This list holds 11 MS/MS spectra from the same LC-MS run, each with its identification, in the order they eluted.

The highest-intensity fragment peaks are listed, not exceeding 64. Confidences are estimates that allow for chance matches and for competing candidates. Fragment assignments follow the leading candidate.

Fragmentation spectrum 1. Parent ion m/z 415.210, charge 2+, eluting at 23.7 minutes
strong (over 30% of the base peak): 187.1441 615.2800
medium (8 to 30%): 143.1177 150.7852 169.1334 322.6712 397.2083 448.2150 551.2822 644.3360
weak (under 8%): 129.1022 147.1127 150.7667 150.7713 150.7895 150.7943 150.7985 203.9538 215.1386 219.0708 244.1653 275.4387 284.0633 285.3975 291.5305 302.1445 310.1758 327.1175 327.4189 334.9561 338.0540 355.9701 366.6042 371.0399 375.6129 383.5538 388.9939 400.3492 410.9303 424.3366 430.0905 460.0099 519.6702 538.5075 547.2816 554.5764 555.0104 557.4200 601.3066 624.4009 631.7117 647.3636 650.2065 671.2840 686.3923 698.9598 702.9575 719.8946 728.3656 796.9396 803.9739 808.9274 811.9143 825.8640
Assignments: 147.1127 is y(1), 310.1758 is y(2), 397.2083 is y(3), 615.2800 is y(5), 728.3656 is y(6), 215.1386 is b(2), 129.1022 is y(1)-H2O, 551.2822 is y(5)-CH4SO, 187.1441 is a(2)
Call: TIAM(ox)SYK, near certain, 99%
PTMs: oxidation on M4
Protein: Pyruvate kinase (CHLRE_12g533550v5, A8IVR6)
Residues: 121-127
Residues whose order the peaks leave open: A3-M4

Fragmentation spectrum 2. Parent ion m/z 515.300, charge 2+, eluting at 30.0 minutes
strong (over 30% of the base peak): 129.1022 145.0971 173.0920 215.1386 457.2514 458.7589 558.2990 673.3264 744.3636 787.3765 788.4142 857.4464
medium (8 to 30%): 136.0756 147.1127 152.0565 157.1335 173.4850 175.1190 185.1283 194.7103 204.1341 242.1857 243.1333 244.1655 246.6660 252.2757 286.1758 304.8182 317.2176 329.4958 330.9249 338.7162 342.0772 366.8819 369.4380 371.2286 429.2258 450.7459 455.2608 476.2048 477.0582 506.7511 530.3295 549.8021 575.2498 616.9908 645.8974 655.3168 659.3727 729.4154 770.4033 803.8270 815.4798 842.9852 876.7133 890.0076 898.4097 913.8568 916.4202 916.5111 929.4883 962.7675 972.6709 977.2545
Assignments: 147.1127 is y(1), 204.1341 is y(2), 317.2176 is y(3), 530.3295 is y(6), 659.3727 is y(7), 788.4142 is y(8), 916.5111 is y(9), 458.7589 is y(9) 2+, 242.1857 is b(2), 371.2286 is b(3), 129.1022 is y(1)-H2O, 770.4033 is y(8)-H2O
Call: LKEEAAALGK, near certain, 99%
PTMs: none
Residues whose order the peaks leave open: none

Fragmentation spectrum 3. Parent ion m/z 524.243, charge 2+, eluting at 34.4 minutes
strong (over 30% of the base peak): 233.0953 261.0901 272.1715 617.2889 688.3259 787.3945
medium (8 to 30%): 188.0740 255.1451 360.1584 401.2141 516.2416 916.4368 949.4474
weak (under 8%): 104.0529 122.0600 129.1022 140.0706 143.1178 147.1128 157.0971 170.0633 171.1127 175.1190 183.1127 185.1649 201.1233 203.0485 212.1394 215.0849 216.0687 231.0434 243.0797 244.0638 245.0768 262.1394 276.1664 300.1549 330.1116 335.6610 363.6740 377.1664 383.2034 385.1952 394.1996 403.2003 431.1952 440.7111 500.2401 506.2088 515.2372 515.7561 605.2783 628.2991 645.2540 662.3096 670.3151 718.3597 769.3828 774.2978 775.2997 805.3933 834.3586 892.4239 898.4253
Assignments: 175.1190 is y(1), 272.1715 is y(2), 401.2141 is y(3), 516.2416 is y(4), 617.2889 is y(5), 688.3259 is y(6), 787.3945 is y(7), 394.1996 is y(7) 2+, 916.4368 is y(8), 261.0901 is b(2), 360.1584 is b(3), 431.1952 is b(4), 255.1451 is y(2)-NH3, 383.2034 is y(3)-H2O, 670.3151 is y(6)-H2O, 335.6610 is y(6)-H2O 2+, 769.3828 is y(7)-H2O, 385.1952 is y(7)-H2O 2+, 898.4253 is y(8)-H2O, 243.0797 is b(2)-H2O, 233.0953 is a(2), 403.2003 is a(4), 515.2372 is precursor-H2O 2+, 143.1178 is internal VA-CO, 171.1127 is internal VA, 245.0768 is internal DE, 300.1549 is internal EVA, 104.0529 is immonium M
Call: MEVATDEPR, near certain, 99%
PTMs: none
Protein: Soluble inorganic pyrophosphatase 1, chloroplastic (ppa1, Q93Y52)
Residues: 99-107
Residues whose order the peaks leave open: none

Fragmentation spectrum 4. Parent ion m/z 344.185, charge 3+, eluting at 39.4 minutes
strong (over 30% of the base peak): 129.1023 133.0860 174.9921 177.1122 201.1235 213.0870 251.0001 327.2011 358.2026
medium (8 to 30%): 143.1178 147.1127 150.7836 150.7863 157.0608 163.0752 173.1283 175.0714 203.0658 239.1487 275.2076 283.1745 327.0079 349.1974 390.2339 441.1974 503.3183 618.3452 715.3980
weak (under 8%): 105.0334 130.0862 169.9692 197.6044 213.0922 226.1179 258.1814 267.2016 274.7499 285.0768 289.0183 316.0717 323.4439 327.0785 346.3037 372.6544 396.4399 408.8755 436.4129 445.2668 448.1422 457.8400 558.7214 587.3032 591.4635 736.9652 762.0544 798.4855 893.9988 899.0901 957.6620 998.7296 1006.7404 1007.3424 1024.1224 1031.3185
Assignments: 147.1127 is y(1), 275.2076 is y(2), 390.2339 is y(3), 503.3183 is y(4), 618.3452 is y(5), 715.3980 is y(6), 358.2026 is y(6) 2+, 203.0658 is b(2), 129.1023 is y(1)-H2O, 130.0862 is y(1)-NH3, 258.1814 is y(2)-NH3, 349.1974 is y(6)-H2O 2+, 175.0714 is a(2)
Call: SDIPDIDKK, near certain, 99%
PTMs: none
Protein: Autophagy-related protein (CHLRE_16g689650v5, A8JB85)
Residues: 43-51
Residues whose order the peaks leave open: S1-D2

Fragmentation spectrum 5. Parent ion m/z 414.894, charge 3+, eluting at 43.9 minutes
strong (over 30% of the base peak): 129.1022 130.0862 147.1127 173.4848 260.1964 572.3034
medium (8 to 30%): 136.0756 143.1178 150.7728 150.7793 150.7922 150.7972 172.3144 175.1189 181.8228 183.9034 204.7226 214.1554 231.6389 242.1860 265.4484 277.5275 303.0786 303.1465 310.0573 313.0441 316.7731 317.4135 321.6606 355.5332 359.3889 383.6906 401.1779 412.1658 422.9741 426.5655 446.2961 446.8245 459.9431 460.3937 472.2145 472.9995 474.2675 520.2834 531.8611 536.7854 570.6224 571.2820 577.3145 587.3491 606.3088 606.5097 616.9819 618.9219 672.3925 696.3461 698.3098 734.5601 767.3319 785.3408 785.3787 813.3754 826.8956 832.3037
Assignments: 147.1127 is y(1), 260.1964 is y(2), 446.2961 is y(4), 672.3925 is y(6), 536.7854 is y(9) 2+, 572.3034 is y(10) 2+, 571.2820 is b(5), 129.1022 is y(1)-H2O, 130.0862 is y(1)-NH3, 242.1860 is y(2)-H2O, 143.1178 is a(2), 401.1779 is internal ERD, 472.2145 is internal AERD
Call: VAERDPESVLK, near certain, 99%
PTMs: none
Protein: RBR-type E3 ubiquitin transferase (CHLRE_17g721950v5, A0A2K3CQD1)
Residues: 110-120
Residues whose order the peaks leave open: E3-D5, P6-E7, S8-V9

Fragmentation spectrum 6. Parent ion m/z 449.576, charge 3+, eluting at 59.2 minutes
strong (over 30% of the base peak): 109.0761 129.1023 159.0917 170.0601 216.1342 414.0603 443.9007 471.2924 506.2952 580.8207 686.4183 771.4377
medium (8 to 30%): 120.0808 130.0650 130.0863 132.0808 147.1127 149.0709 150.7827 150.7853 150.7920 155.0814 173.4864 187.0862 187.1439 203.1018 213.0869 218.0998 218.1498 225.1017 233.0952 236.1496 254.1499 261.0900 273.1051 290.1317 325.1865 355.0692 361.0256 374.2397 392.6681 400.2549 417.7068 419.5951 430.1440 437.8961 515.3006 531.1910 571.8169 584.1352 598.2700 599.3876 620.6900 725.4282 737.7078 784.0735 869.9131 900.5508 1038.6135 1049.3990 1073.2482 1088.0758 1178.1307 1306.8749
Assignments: 147.1127 is y(1), 218.1498 is y(2), 374.2397 is y(4), 471.2924 is y(5), 236.1496 is y(5) 2+, 599.3876 is y(6), 686.4183 is y(7), 400.2549 is y(8) 2+, 900.5508 is y(9), 515.3006 is y(10) 2+, 580.8207 is y(11) 2+, 129.1023 is y(1)-H2O, 130.0863 is y(1)-NH3, 506.2952 is y(10)-H2O 2+, 571.8169 is y(11)-H2O 2+, 290.1317 is a(2), 443.9007 is precursor-NH3 3+, 155.0814 is internal PG, 216.1342 is internal SK, 233.0952 is internal ME-CO, 254.1499 is internal PGV, 261.0900 is internal ME, 325.1865 is internal PGVA, 159.0917 is immonium W
Call: WMETLSKPGVAK, near certain, 99%
PTMs: none
Protein: CR019 protein (CHLRE_03g170450v5, Q84X78)
Residues: 75-86
Residues whose order the peaks leave open: G9-V10

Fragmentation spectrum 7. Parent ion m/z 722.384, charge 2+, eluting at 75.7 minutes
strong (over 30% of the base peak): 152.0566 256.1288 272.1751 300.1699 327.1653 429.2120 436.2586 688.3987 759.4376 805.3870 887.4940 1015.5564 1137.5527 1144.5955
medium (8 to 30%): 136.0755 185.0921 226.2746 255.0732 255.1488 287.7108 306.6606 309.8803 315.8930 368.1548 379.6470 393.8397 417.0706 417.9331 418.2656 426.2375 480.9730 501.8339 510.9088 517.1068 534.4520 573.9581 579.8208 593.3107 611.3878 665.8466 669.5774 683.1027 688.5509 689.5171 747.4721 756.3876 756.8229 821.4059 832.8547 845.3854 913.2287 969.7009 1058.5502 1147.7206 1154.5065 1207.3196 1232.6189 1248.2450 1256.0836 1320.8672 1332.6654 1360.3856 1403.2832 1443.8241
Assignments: 418.2656 is y(4), 688.3987 is y(8), 759.4376 is y(9), 887.4940 is y(10), 1015.5564 is y(11), 1144.5955 is y(12), 300.1699 is b(2), 429.2120 is b(3), 272.1751 is a(2)
Call: WLEQQAGAAAASLK, very likely, 90%
PTMs: none
Protein: Uncharacterized protein (CHLRE_09g396438v5, A0A2K3DEL6)
Residues: 813-826
Residues whose order the peaks leave open: W1-L2, G7-A10, A11-K14

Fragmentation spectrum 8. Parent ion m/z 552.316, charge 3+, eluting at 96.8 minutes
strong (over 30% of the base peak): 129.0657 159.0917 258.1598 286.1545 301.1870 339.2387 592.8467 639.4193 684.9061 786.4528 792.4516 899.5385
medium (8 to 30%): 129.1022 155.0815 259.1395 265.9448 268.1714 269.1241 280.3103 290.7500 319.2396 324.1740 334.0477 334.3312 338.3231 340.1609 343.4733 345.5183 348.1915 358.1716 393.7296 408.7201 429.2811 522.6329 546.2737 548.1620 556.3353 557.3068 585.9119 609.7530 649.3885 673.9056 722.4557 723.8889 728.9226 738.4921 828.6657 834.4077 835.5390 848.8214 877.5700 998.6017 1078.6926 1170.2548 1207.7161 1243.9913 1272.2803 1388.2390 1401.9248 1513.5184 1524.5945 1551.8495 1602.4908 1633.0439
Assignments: 301.1870 is y(3), 429.2811 is y(4), 639.4193 is y(6), 786.4528 is y(7), 393.7296 is y(7) 2+, 899.5385 is y(8), 998.6017 is y(9), 592.8467 is y(10) 2+, 649.3885 is y(11) 2+, 684.9061 is y(12) 2+, 792.4516 is y(15) 2+, 129.0657 is b(2), 358.1716 is b(5), 129.1022 is y(1)-H2O, 722.4557 is y(7)-CH4SO, 835.5390 is y(8)-CH4SO, 269.1241 is b(4)-H2O, 340.1609 is b(5)-H2O, 339.2387 is internal PIK, 546.2737 is internal WVLM(ox), 159.0917 is immonium W
Call: AGASAIWVLM(ox)PIKPGK, near certain, 99%
PTMs: oxidation on M10
Protein: Sulfocyanin-like C-terminal domain-containing protein (CHLRE_05g246900v5, A0A2K3DS74)
Residues: 125-140
Residues whose order the peaks leave open: A3-S4, P11-I12, P14-K16

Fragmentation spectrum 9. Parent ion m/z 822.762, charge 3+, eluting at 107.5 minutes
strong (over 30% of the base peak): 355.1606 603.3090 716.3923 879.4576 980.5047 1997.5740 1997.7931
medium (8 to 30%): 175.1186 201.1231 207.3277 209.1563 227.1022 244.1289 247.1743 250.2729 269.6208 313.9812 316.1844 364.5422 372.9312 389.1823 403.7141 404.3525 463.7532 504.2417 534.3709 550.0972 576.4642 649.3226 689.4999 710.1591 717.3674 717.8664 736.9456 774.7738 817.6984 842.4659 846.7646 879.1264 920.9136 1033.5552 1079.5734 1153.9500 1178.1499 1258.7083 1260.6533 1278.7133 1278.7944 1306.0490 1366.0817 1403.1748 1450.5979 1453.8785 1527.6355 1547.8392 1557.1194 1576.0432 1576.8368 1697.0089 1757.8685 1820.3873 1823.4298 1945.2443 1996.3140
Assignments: 175.1186 is y(1), 504.2417 is y(4), 603.3090 is y(5), 716.3923 is y(6), 879.4576 is y(7), 980.5047 is y(8), 1079.5734 is y(9), 717.3674 is y(12) 2+, 649.3226 is b(5), 1033.5552 is b(9), 355.1606 is internal PEQ, 717.8664 is y(12) 2+ isotope
Call: EYLKDVTIAPEQVTYIVEEAR, very likely, 90%
PTMs: none
Protein: Mg-protoporphyrin IX chelatase (CHLRE_05g242000v5, A8I531)
Residues: 332-352
Residues whose order the peaks leave open: E1-D5, V6-A9, P10-Q12, E18-A20

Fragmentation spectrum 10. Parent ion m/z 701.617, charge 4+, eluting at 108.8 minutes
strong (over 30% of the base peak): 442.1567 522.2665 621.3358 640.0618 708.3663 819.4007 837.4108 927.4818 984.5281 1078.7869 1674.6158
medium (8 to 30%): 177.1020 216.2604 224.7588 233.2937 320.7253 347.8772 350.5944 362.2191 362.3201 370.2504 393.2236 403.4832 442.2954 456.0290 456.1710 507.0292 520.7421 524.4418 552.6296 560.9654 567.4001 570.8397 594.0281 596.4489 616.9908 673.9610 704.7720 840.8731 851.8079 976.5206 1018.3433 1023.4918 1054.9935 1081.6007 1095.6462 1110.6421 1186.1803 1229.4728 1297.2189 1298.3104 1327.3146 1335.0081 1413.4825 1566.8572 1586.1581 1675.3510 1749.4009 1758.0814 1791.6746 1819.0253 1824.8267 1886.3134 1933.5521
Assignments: 393.2236 is y(3), 522.2665 is y(4), 621.3358 is y(5), 708.3663 is y(6), 837.4108 is y(7), 927.4818 is b(16) 2+, 819.4007 is y(7)-H2O, 177.1020 is a(2), 442.1567 is internal PDND
Call: GFFYVHKPPLLIPDNDIESVEFAR, very likely, 90%
PTMs: none
Protein: FACT complex subunit SSRP1 (CHLRE_01g029450v5, A0A2K3E6M5)
Residues: 376-399
Residues whose order the peaks leave open: G1-D16, F22-R24

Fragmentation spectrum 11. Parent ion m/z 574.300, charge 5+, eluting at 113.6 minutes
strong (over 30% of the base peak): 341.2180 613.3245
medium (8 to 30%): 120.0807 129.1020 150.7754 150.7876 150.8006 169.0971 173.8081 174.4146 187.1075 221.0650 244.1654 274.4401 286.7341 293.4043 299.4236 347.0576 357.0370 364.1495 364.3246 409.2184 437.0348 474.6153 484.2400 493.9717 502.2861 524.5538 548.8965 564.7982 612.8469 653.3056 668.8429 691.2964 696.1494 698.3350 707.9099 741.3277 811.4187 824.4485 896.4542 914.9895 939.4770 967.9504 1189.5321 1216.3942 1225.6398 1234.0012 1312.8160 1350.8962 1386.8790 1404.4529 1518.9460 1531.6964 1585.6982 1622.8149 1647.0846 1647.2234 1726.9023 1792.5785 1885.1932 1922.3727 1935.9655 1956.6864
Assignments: 244.1654 is y(2), 341.2180 is y(3), 564.7982 is y(11) 2+, 1225.6398 is y(12), 613.3245 is y(12) 2+, 409.2184 is y(12) 3+, 698.3350 is b(7), 811.4187 is b(8), 939.4770 is b(10), 129.1020 is y(1)-H2O, 668.8429 is y(13)-NH3 2+, 187.1075 is a(2), 364.1495 is internal FES, 484.2400 is internal PVTGE, 120.0807 is immonium F
Call: VDPVTGEIAGVFESIQPSDTDLGAKPPK, very likely, 90%
PTMs: none
Residues whose order the peaks leave open: V1-E7, A9-G10, V11-Q16, S18-K25, P27-K28

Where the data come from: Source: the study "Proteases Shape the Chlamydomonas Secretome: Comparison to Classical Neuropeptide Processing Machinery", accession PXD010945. The analysed material came from Chlamydomonas reinhardtii. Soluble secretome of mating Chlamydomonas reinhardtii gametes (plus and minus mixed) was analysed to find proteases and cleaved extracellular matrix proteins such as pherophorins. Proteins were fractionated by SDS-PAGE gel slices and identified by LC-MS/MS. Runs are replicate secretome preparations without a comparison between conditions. Soluble mating secretome separated by SDS-PAGE, gel slices in-gel digested with trypsin; nanoUPLC C18 reversed-phase, 3-35% acetonitrile gradient, Orbitrap Fusion DDA; Mascot search. Sample details: material: soluble secretome of mating gametes; extract: SDS-PAGE gel slice, tryptic digest. Enzyme used for proteolysis: trypsin. Instrument for these spectra: Orbitrap Fusion.